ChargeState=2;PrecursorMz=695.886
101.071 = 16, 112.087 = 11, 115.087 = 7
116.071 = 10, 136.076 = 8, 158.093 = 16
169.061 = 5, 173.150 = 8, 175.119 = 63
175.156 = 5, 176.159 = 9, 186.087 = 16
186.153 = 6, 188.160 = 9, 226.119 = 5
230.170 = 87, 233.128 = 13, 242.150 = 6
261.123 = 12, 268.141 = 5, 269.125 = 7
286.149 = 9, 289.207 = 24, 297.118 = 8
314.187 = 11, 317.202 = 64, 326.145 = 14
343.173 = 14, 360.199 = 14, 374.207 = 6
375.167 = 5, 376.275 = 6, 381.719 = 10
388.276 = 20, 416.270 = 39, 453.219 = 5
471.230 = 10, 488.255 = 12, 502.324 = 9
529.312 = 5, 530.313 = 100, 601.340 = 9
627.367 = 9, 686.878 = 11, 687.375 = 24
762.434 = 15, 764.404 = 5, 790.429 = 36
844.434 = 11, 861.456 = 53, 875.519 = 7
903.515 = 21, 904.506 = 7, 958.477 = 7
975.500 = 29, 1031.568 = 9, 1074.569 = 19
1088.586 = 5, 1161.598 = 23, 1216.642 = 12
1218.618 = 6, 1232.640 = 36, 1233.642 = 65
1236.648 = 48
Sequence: [+229.1629]-SVNPYLQGQR 99%
PTMs: a TMT 6/10/11-plex tag on the N-terminus; Elemental formula: C58[13C]4H100N17[15N]O18; Monoisotopic mass: 1389.7568 Da; Intensity explained: 72%; Taxon: Canis lupus; Measured neutral mass: 1389.757 Da
Peak labels:
101.071 = 16 Imm-Q, 112.087 = 11 Imm-R-NH3, 115.087 = 7 unassigned
116.071 = 10 unassigned, 136.076 = 8 Imm-Y, 158.093 = 16 y1-NH3
169.061 = 5 unassigned, 173.150 = 8 unassigned, 175.119 = 63 y1
175.156 = 5 unassigned, 176.159 = 9 unassigned, 186.087 = 16 QG internal
186.153 = 6 unassigned, 188.160 = 9 unassigned, 226.119 = 5 unassigned
230.170 = 87 intact tag, 233.128 = 13 PY-CO internal, 242.150 = 6 LQ internal
261.123 = 12 PY internal, 268.141 = 5 unassigned, 269.125 = 7 unassigned
286.149 = 9 y2-NH3, 289.207 = 24 a1, 297.118 = 8 unassigned
314.187 = 11 unassigned, 317.202 = 64 b1, 326.145 = 14 unassigned
343.173 = 14 y3-NH3, 360.199 = 14 y3, 374.207 = 6 PYL internal
375.167 = 5 NPY internal, 376.275 = 6 unassigned, 381.719 = 10 unassigned
388.276 = 20 a2, 416.270 = 39 b2, 453.219 = 5 unassigned
471.230 = 10 y4-NH3, 488.255 = 12 y4, 502.324 = 9 unassigned
529.312 = 5 unassigned, 530.313 = 100 b3, 601.340 = 9 y5
627.367 = 9 b4, 686.878 = 11 parent-H2O²⁺, 687.375 = 24 parent-NH3²⁺
762.434 = 15 a5, 764.404 = 5 y6, 790.429 = 36 b5
844.434 = 11 y7-NH3, 861.456 = 53 y7, 875.519 = 7 a6
903.515 = 21 b6, 904.506 = 7 unassigned, 958.477 = 7 y8-NH3
975.500 = 29 y8, 1031.568 = 9 b7, 1074.569 = 19 y9
1088.586 = 5 b8, 1161.598 = 23 unassigned, 1216.642 = 12 b9
1218.618 = 6 unassigned, 1232.640 = 36 unassigned, 1233.642 = 65 unassigned
1236.648 = 48 unassigned

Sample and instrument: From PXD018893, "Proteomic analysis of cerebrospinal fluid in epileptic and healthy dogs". In terms of species, the sample is from Canis lupus familiaris. Proteins were cut into peptides with trypsin. Note that the instrument was Q Exactive Plus.